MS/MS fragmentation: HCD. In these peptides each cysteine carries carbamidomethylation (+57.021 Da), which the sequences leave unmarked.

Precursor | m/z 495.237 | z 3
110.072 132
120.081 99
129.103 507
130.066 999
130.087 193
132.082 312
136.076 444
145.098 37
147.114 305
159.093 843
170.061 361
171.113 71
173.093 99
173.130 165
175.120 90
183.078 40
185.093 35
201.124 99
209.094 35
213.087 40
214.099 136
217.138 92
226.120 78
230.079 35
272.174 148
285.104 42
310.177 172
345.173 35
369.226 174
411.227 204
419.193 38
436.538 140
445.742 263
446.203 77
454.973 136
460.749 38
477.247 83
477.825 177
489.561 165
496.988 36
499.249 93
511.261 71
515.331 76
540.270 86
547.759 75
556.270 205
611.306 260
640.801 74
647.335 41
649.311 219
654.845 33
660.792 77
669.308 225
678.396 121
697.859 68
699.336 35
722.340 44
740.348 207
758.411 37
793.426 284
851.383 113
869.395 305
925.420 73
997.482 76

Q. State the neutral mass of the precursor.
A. The calculation (m/z − 1.00728) × 3 returns 1482.689 Da.

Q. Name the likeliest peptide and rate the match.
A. WWNKEEAETYK
ID confidence: 99%
Other possibilities: none found

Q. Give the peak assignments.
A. Imm-W = 159.093, y1-H2O = 129.103, Imm-Y = 136.076, y7 = 869.395, y1 = 147.114, y5 = 611.306, y10^2+ = 649.311, y6 = 740.348, y9^2+ = 556.270, y3 = 411.227, y1-NH3 = 130.087, y2 = 310.177, precursor-NH3^3+ = 489.561, y7-H2O = 851.383, y8^2+ = 499.249, y4 = 540.270, y8 = 997.482, y9-NH3^2+ = 547.759, y10-NH3^2+ = 640.801, y6-H2O = 722.340, a2 = 345.173

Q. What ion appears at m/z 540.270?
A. m/z 540.270 = y4; the last 4 residues (ETYK), charge 1+.

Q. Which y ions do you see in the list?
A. y1, y2, y3, y4, y5, y6, y7, y8, y9 and y10.